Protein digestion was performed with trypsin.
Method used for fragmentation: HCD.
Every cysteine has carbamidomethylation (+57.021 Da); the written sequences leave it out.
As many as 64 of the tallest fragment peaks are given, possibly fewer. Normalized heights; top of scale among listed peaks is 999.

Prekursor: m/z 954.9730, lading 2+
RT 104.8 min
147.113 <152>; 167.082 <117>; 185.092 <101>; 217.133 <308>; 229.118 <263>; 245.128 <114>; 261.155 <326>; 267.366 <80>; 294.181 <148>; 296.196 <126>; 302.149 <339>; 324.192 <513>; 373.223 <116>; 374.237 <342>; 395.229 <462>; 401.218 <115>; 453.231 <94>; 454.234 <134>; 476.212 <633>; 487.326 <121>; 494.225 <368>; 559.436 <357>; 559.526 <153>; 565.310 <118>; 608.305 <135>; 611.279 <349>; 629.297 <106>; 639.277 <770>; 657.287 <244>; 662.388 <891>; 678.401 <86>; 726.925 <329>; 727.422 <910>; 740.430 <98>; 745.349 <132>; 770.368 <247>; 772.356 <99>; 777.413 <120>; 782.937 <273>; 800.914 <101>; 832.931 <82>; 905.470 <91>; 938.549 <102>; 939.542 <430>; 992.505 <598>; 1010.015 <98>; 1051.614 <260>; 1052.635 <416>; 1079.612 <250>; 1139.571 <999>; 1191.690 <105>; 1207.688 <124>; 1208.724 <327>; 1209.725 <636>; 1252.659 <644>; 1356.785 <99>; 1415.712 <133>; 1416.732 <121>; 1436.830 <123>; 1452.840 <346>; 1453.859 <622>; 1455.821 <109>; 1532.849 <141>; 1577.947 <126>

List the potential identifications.
1. (-17.03)-QPTPSYLFSQDPAVTFK, 99%

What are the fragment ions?
- 147.113: y1
- 294.181: y2
- 395.229: y3
- 662.388: y6
- 777.413: y7
- 905.470: y8
- 992.505: y9
- 1139.571: y10
- 1252.659: y11
- 1415.712: y12
- 494.225: b5
- 657.287: b6
- 770.368: b7
- 476.212: b5-H2O
- 639.277: b6-H2O
- 629.297: a6
- 608.305: internal PSYLF

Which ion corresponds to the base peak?
For m/z 1139.571, the assignment is y10: the last 10 residues (FSQDPAVTFK), charge 1+.

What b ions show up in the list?
b5, b6 and b7.

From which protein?
Histone-lysine N-methyltransferase SETD1B (SETD1B, Q9UPS6), residues 293 to 309.

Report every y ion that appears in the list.
y1, y2, y3, y6, y7, y8, y9, y10, y11 and y12.